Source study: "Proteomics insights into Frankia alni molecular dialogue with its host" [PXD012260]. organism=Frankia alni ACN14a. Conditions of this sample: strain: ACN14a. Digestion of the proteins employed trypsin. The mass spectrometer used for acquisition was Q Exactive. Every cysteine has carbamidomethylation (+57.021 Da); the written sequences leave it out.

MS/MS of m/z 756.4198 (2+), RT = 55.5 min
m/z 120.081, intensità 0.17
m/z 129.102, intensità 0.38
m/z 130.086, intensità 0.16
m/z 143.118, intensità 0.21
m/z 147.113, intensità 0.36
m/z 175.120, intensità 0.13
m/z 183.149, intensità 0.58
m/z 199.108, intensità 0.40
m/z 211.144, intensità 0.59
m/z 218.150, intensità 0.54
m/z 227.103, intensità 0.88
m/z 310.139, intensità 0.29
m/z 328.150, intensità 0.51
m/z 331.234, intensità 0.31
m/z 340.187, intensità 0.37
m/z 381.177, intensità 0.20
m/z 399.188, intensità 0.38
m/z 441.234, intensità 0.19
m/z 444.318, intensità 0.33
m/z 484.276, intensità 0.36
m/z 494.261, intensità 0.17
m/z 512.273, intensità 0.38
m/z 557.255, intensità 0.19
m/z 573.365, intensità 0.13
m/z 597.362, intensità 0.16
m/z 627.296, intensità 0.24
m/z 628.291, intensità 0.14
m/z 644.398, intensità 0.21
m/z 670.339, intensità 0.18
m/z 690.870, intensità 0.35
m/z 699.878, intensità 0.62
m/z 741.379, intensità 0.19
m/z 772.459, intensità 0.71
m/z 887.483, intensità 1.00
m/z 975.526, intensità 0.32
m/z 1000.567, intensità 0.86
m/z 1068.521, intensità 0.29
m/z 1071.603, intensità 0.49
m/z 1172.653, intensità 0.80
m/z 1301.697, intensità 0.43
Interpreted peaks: 129.10 y1-H2O, 130.09 y1-NH3, 147.11 y1, 183.15 a2, 199.11 int(PE-CO), 211.14 b2, 218.15 y2, 227.10 int(PE), 310.14 int(PET-H2O), 328.15 int(PET), 331.23 y3, 340.19 b3, 399.19 int(PETA), 441.23 b4, 444.32 y4, 484.28 a5, 494.26 b5-H2O, 512.27 b5, 573.37 y5, 627.30 int(PETALD), 644.40 y6, 690.87 y14-H2O^2, 699.88 y14^2, 772.46 y8, 887.48 y9, 1000.57 y10, 1068.52 b11, 1071.60 y11, 1172.65 y12, 1301.70 y13
Ranking:
1. LPETALDGAAELLAK (almost certain)
Mods: none | Formula: C67H114N16O23 | Precursor error: +0.5 ppm | Cleavages seen: 13 of 14 | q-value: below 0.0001